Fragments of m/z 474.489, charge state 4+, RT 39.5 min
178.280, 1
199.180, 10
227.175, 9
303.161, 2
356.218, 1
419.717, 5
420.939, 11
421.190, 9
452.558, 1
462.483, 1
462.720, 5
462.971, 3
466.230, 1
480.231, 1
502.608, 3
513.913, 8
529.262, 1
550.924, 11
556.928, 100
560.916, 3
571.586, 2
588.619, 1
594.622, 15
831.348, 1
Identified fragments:
| m/z | ion |
|---|---|
| 199.180 | a2 |
| 227.175 | b2 |
| 356.218 | b3 |
| 419.717 | y7(2+) |
| 480.231 | y12(3+) |
| 513.913 | y13(3+) |
| 529.262 | b9(2+) |
| 556.928 | y14(3+) |
| 594.622 | y15(3+) |
Putative peptide: LLETTDRP[Oxidation]DGHQNNLR, 35%; alternatively something else, 65%
Measured neutral mass: 1893.927 Da

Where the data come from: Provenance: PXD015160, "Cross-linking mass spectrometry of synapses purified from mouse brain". The specimen is from Mus musculus. The sample: material: hippocampal synaptosomes; treatment: DSSO cross-linking. Protease for the digest: trypsin. Data were collected with CID fragmentation on LTQ Orbitrap.